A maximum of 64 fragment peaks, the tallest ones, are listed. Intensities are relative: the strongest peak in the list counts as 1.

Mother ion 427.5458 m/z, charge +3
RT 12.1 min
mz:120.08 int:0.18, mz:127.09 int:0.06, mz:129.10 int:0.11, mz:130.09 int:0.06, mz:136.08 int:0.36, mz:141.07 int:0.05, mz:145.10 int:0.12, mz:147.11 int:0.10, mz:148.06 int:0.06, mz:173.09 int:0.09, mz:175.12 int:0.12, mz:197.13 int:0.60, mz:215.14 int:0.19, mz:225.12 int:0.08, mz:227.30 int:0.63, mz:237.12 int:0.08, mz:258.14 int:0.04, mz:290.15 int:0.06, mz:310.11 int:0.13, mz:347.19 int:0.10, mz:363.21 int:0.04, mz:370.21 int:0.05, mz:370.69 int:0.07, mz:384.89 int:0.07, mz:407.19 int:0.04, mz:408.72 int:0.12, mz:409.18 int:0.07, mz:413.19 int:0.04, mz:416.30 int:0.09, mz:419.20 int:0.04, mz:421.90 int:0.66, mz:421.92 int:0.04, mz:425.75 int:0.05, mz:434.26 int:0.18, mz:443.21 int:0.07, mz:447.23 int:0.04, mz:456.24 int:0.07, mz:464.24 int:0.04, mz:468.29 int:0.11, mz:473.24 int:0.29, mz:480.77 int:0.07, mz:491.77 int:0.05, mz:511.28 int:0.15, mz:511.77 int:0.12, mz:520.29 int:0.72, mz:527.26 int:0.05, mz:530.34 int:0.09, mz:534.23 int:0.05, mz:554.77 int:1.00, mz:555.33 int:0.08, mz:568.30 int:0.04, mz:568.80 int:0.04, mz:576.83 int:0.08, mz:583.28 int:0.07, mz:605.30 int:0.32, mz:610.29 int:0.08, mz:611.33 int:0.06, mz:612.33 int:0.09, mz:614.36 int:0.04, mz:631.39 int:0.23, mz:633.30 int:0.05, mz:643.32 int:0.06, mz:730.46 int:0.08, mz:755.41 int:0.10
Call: ATYELQREDR - almost certain
Modifications: none
Share of listed intensity explained: 28%
Bond coverage: 6 of 9
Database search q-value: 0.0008
From protein: Apolipoprotein B-100 (APOB, P04114)
Position in protein: 1018-1027
Measured neutral mass: 1279.616 Da
Peptide ends: one end was not made by the enzyme
Fragment matches:
136.08: immonium Y
145.10: a2+
173.09: b2+
175.12: y1+
290.15: y2+
408.72: y6++
464.24: y7-H2O++
473.24: y7++
554.77: y8++
605.30: y9++

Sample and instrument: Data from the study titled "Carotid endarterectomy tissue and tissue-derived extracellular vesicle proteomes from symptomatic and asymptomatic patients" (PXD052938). Sample source (organism): Homo sapiens. Protease: trypsin. The mass spectrometer used was Orbitrap Exploris 480, with HCD as the fragmentation method.